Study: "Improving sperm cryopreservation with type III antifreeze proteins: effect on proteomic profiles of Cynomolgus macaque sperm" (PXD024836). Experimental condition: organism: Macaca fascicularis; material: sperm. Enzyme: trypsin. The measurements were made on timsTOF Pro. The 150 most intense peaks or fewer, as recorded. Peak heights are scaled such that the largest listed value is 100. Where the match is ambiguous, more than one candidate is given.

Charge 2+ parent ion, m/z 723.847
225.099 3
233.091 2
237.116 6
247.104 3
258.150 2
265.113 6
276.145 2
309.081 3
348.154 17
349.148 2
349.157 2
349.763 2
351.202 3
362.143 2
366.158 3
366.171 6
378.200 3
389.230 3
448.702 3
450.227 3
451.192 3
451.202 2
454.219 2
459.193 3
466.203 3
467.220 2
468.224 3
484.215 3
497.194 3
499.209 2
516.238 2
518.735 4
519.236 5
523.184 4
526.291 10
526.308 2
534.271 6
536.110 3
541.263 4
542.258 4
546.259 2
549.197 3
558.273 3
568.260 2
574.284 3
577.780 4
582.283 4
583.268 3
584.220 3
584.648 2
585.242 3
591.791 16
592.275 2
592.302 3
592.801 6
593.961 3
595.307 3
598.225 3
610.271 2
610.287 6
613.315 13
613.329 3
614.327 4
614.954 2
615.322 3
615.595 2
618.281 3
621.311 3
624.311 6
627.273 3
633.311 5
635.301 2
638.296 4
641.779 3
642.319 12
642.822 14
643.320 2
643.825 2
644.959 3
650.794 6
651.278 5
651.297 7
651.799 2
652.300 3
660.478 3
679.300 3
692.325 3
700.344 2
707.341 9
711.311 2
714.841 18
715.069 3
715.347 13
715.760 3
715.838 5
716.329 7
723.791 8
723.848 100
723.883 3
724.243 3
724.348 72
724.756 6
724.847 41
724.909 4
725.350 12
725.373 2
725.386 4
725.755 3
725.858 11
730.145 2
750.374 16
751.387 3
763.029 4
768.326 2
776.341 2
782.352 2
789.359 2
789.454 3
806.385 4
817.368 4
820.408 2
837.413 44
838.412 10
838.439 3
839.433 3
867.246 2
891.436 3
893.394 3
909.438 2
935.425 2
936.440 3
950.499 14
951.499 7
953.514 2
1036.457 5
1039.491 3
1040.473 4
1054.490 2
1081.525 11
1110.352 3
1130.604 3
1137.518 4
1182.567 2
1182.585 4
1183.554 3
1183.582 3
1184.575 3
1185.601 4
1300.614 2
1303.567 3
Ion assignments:
b2-H2O: 247.104
y2-H2O: 258.150
b2: 265.113
b3-H2O: 348.154
b3-H2O iso1: 349.157
b3: 366.171
y3: 389.230
internal-SHLE: 467.220
b4: 497.194
y4: 526.291
y9^2+: 541.263
y10^2+: 591.791
b5-H2O: 592.275
y5-H2O: 595.307
b5: 610.287
y5: 613.329
y11-H2O^2+: 633.311
y11^2+: 642.319
y11^2+ iso1: 642.822
y11^2+ iso2: 643.320
y11^2+ iso3: 643.825
b11^2+: 650.794
b11^2+ iso1: 651.297
b11^2+ iso2: 651.799
b11^2+ iso3: 652.300
b6-H2O: 679.300
precursor-H2O^2+: 714.841
precursor-H2O^2+ iso1: 715.347
precursor^2+: 723.848
precursor^2+ iso1: 724.348
precursor^2+ iso2: 724.847
precursor^2+ iso3: 725.350
y6: 750.374
y7: 837.413
y7 iso1: 838.412
y8: 950.499
y8 iso1: 951.499
b9-H2O: 1040.473
y9: 1081.525
y10: 1182.585
y10 iso1: 1183.582
y10 iso2: 1184.575
b11: 1300.614
Peptide: YTTMLSHSHLEK (confident, 99%)
Calculated mass: 1445.6973 Da | Matched intensity: 59% | Backbone bonds with an ion: 10 of 11 | Observed mass: 1445.679 Da | Peptide ends: one end was not made by the enzyme